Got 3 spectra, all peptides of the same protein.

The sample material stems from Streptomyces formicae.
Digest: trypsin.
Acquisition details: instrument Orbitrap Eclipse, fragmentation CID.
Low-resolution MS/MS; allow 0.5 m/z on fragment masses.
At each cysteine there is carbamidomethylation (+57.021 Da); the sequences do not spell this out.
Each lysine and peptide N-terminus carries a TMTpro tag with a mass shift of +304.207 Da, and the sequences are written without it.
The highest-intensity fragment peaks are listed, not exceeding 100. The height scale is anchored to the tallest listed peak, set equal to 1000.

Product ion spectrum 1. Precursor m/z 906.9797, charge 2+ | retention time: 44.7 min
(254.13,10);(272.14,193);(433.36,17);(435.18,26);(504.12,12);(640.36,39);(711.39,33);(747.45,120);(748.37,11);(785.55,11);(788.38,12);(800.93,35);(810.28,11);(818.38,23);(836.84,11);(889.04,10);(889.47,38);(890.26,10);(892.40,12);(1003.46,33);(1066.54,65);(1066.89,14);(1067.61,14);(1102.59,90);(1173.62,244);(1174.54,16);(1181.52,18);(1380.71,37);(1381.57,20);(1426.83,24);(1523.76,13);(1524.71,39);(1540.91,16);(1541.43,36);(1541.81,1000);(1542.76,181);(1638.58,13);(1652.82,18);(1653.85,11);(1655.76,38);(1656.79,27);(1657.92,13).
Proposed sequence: QAQDAGQVAPGVDPR
Chance of being right: 99%
Marked peaks:
272.14	y2
640.36	y6
711.39	y7
1066.54	y11
1380.71	y14
747.45	b4
818.38	b5
1003.46	b7
1102.59	b8
1173.62	b9
1426.83	b12
1541.81	b13
254.13	y2-H2O
1523.76	b13-H2O
1524.71	b13-NH3
748.37	b4 isotope
1174.54	b9 isotope
1381.57	y14 isotope
1542.76	b13 isotope

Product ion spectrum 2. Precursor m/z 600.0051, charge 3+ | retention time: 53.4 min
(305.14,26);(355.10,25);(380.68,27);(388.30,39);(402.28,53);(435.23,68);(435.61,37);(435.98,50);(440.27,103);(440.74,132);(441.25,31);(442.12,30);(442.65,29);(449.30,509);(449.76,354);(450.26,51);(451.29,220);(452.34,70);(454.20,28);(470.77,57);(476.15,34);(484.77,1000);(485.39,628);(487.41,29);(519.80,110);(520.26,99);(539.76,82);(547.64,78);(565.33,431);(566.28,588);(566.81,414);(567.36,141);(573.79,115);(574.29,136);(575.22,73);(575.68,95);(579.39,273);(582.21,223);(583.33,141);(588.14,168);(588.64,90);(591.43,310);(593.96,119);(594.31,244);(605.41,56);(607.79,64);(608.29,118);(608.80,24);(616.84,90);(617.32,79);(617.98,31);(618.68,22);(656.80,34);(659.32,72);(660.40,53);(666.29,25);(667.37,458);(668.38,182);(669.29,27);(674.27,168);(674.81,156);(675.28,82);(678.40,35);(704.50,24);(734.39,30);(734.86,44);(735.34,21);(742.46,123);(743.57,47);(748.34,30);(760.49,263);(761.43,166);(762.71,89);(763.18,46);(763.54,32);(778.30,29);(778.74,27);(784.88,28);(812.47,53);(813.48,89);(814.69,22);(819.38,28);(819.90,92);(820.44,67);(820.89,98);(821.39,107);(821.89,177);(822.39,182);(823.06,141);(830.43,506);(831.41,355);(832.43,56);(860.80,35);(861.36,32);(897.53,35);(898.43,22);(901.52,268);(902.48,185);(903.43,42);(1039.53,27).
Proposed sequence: SGPLTHAYTDK
Chance of being right: 99%
Marked peaks:
566.28	y2
667.37	y3
830.43	y4
901.52	y5
519.80	y6^2
659.32	b4
760.49	b5
897.53	b6
484.77	b7^2
616.84	b9^2
674.27	b10^2
812.47	y4-H2O
813.48	y4-NH3
742.46	b5-H2O
440.27	b6-H2O^2
449.30	b2 or b6^2
451.29	y1 or y5^2
594.31	precursor-H2O^3
668.38	y3 isotope
743.57	b5-H2O isotope
761.43	b5 isotope
898.43	b6 isotope
902.48	y5 isotope

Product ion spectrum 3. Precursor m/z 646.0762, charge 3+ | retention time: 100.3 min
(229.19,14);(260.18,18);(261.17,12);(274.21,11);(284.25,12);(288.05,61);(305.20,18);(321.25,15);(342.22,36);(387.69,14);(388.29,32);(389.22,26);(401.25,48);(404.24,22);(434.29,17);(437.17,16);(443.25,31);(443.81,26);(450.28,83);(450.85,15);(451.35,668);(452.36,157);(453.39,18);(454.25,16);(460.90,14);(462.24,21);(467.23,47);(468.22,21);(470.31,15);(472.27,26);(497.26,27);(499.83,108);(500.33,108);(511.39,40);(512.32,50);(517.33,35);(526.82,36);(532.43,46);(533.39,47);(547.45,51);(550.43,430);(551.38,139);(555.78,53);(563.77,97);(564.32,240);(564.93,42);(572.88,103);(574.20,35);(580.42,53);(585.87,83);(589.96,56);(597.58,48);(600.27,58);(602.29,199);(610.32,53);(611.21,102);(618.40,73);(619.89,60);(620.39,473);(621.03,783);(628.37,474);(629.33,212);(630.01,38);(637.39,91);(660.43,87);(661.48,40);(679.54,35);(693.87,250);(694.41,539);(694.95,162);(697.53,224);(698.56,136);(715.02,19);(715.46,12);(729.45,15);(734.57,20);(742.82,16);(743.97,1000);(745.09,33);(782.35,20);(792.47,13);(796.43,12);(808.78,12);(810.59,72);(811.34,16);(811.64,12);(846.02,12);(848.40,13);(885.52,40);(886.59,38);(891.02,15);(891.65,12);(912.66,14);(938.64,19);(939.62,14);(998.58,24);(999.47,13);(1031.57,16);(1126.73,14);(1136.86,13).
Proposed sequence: LLEPQLQLFVK
Chance of being right: 98%
Marked peaks:
451.35	y1
550.43	y2
697.53	y3
810.59	y4
660.43	b3
885.52	b5
443.25	b5^2
998.58	b6
499.83	b6^2
564.32	b7^2
620.39	b8^2
694.41	b9^2
532.43	y2-H2O
533.39	y2-NH3
679.54	y3-H2O
452.36	y1 isotope
551.38	y2 isotope
661.48	b3 isotope
999.47	b6 isotope

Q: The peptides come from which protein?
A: Transcriptional regulator, TetR family (KY5_2280c, A0A291Q6X3).

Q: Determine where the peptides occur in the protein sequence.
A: LLEPQLQLFVK (142-152), QAQDAGQVAPGVDPR (156-170), SGPLTHAYTDK (188-198).

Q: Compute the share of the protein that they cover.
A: 17% coverage, from 37 of 214 residues.